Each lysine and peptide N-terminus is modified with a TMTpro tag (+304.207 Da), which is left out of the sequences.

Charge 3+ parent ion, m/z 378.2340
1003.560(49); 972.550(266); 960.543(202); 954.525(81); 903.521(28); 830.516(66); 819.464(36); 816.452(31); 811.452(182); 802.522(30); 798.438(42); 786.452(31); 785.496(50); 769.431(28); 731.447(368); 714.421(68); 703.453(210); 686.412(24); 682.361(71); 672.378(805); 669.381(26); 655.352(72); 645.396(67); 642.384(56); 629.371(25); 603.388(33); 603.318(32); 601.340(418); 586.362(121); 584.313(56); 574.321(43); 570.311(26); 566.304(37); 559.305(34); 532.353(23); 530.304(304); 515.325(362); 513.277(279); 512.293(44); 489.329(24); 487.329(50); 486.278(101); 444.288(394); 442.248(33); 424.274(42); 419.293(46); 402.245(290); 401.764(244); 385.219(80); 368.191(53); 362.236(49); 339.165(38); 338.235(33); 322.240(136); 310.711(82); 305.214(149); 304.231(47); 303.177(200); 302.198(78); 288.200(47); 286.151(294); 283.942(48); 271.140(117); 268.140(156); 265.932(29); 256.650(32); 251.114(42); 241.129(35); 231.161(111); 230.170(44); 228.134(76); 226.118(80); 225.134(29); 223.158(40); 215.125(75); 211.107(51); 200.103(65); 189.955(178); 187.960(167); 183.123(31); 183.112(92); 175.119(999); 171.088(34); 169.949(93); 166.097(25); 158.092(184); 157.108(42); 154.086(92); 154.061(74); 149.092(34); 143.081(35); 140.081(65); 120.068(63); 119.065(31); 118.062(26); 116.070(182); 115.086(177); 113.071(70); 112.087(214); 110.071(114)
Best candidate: RAAQVQR
How sure: 99%
PTMs: only the fixed ones; Elemental formula: C41[13C]7H86N16[15N]2O13; Monoisotopic mass: 1131.6797 Da; Matched intensity: 56%; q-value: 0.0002
Ions assigned:
175.12,y1
303.18,y2
402.25,y3
530.30,y4
601.34,y5
672.38,y6
231.16,b1^2+
532.35,b2
603.39,b3
302.20,b3^2+
731.45,b4
830.52,b5
157.11,y1-18
158.09,y1-17
286.15,y2-17
385.22,y3-17
512.29,y4-18
513.28,y4-17
584.31,y5-17
655.35,y6-17
515.33,b2-17
586.36,b3-17
714.42,b4-17
703.45,a4
802.52,a5
115.09,int. AA-28
143.08,int. AA
200.10,int. AQ
228.13,int. QV
271.14,int. AAQ
112.09,Imm-R-17
305.21,intact tag

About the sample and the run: Biological source: Mus musculus. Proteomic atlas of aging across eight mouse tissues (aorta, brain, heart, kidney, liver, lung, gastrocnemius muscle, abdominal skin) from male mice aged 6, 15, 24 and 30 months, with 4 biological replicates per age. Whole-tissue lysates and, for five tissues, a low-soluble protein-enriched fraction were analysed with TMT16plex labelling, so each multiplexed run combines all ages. Recorded for this sample: strain: C57BL/6J; genotype: wild type; mixed in run: ages 6, 15, 24 and 30 months. Peptides were generated by digestion with trypsin. Measurements were performed with Orbitrap Fusion Lumos as the instrument.